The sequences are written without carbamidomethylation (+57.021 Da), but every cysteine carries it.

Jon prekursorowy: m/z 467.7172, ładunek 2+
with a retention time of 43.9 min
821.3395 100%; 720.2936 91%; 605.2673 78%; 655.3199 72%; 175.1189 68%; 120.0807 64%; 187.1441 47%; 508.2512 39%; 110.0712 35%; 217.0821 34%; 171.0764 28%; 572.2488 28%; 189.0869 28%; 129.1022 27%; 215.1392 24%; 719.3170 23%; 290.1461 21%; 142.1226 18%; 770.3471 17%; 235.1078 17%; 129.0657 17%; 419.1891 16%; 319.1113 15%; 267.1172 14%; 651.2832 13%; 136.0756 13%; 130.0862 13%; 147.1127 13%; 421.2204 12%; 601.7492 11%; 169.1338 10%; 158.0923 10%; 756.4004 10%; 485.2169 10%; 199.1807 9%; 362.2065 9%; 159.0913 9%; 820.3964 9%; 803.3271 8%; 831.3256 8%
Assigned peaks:
- 158.0923: y(1)-17
- 159.0913: imm. W
- 175.1189: y(1)
- 187.1441: a(2)
- 189.0869: int(TD-28)
- 215.1392: b(2)
- 217.0821: int(TD)
- 290.1461: y(2)
- 419.1891: y(3)
- 605.2673: y(4)
- 720.2936: y(5)
- 803.3271: y(6)-18
- 821.3395: y(6)
Candidate: ITDWEDR
Assignment confidence: 0.99
Other candidates: nothing close
Molecular formula: C40H59N11O15
Precursor error: +0.7 ppm
Bond coverage: 6 of 6
Protein's organism: Dehalobacter restrictus
Neutral mass: 933.420 Da
Order not shown by the fragments: none

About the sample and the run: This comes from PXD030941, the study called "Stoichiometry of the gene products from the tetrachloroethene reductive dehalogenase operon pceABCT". Biological source: Dehalobacter restrictus. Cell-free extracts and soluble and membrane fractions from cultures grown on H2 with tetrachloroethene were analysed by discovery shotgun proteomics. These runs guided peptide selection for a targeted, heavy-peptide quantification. Sonication lysis, ultracentrifugation into soluble and membrane fractions, RapiGest, reduction/alkylation, Trypsin/LysC digestion, C18 stage tip; nanoLC C18 150 min gradient on Orbitrap Exploris 480, DDA top10 HCD. For digestion, trypsin was used. Note that the data were acquired on Orbitrap Exploris 480 with HCD fragmentation.